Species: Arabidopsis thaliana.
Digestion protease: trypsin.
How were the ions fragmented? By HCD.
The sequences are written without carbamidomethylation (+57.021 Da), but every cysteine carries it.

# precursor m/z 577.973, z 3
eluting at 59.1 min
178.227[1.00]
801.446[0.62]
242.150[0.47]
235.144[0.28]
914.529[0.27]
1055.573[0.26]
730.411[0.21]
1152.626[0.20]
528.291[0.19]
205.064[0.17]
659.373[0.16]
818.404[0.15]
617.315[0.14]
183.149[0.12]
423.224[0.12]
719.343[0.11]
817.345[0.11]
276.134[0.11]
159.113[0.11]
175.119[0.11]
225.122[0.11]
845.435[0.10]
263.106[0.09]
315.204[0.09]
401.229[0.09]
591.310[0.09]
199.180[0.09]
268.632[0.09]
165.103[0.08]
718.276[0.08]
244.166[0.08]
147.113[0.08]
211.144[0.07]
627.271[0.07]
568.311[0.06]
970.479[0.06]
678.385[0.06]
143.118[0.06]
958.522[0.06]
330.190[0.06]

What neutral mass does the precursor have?
In daltons, 1730.897, from (m/z − 1.00728) × 3.

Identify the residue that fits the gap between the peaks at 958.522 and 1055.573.
Subtraction gives 97.051, which matches the residue mass of proline (P) (97.053).

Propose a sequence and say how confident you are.
#1 YVGM(+15.99)LPPLDAPHHLR, 0.99

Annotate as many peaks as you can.
y1 at 175.119, a2 at 235.144, y5^2 at 330.190, y7^2 at 423.224, y9^2 at 528.291, PPLDAP internal at 591.310, y5 at 659.373, y6 at 730.411, y7 at 845.435, y8 at 958.522, y9 at 1055.573, y10 at 1152.626